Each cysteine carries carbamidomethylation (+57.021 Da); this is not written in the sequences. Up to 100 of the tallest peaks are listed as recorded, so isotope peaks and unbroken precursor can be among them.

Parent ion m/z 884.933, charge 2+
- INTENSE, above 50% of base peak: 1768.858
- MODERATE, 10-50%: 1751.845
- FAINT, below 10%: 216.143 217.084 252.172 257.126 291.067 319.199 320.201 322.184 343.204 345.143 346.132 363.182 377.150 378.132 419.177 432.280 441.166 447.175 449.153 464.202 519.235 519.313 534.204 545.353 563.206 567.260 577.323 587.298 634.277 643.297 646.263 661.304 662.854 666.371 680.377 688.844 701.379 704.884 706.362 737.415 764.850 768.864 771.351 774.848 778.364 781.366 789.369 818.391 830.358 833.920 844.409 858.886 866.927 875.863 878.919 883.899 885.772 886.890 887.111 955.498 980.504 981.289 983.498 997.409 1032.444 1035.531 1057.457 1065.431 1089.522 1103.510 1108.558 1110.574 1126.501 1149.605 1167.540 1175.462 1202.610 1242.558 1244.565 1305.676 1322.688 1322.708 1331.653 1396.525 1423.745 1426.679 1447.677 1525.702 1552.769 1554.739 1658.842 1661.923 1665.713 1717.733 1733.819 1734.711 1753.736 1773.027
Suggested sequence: SEETK(+86.04)QNEAFSLTAK
Confidence in the match: tentative
Precursor neutral mass: 1767.851 Da
Assigned peaks: 217.084 b(2); 319.199 y(3); 419.177 a(4); 432.280 y(4); 447.175 b(4); 519.313 y(5); 643.297 b(5)-H2O; 661.304 b(5); 666.371 y(6); 737.415 y(7); 771.351 b(6)-H2O; 789.369 b(6); 980.504 y(9); 1032.444 b(8); 1108.558 y(10); 1305.676 y(11)-NH3; 1322.688 y(11); 1423.745 y(12); 1552.769 y(13); 1768.858 p

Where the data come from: Species of origin: Mus musculus. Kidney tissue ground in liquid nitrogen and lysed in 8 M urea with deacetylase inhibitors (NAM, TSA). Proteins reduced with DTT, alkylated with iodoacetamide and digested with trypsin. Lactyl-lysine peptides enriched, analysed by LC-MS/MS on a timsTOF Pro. Digestion of the proteins employed trypsin. Instrument = timsTOF Pro. The software merged each recognised isotope cluster into one peak at charge 1.